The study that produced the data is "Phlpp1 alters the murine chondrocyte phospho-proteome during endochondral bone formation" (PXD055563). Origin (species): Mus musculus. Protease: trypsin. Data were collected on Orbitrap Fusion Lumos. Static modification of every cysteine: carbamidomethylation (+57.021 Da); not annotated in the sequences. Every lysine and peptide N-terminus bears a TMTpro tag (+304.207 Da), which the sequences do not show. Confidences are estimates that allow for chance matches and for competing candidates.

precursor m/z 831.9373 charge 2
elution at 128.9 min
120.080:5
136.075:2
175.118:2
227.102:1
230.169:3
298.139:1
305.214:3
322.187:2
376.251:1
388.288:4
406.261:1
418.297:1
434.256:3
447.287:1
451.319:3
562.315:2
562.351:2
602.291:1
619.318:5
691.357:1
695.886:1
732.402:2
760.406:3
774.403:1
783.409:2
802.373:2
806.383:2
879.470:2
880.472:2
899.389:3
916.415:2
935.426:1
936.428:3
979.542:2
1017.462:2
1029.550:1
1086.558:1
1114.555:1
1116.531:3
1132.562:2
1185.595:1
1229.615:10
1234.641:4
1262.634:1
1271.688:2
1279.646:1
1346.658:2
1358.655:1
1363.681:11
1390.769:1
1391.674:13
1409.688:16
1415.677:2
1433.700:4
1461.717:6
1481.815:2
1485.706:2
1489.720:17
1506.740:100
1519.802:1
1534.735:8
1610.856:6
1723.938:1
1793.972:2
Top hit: EIVTNFLAGFEP + a sodium ion in place of a proton (+21.982 Da) (site open), uncertain
Precursor neutral mass: 1661.860 Da
Peak labels:
120.080  Imm-F
305.214  intact tag
406.261  a1
434.256  b1
802.373  y7
899.389  y8-NH3
916.415  y8
1017.462  y9
1116.531  y10
1229.615  y11